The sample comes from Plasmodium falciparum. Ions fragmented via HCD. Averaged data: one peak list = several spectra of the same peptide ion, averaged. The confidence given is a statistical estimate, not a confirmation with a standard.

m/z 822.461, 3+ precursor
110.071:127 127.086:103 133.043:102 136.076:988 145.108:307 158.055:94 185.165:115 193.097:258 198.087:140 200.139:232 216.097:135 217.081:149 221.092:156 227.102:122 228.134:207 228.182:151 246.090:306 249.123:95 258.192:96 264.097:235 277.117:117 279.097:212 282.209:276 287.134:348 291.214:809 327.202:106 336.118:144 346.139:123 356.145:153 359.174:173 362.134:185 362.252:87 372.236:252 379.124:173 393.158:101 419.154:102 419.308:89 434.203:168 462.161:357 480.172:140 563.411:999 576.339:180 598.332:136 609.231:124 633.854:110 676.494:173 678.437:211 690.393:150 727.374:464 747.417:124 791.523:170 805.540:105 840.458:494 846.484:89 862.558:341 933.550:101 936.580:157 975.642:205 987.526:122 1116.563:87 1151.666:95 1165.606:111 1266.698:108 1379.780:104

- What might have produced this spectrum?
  {"[+144.1021]-LNPEELFEC[+57.0215]TLLAIDK[+144.1021]K[+144.1021]": "confident, 99%"}

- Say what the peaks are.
  - 133.043: Imm-C(cam)
- 145.108: whole tag
- 258.192: b_1
- 282.209: y_2 2+
- 291.214: y_1
- 356.145: int. PEE
- 372.236: b_2
- 563.411: y_2
- 598.332: b_4
- 678.437: y_3
- 727.374: b_5
- 791.523: y_4
- 840.458: b_6
- 862.558: y_5
- 975.642: y_6
- 987.526: b_7
- 1116.563: b_8

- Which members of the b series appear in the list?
  b1, b2, b4, b5, b6, b7 and b8.

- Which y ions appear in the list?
  y1, y2, y3, y4, y5 and y6.

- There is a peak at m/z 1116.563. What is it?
  m/z 1116.563 = b_8; the first 8 residues (LNPEELFE), charge 1+.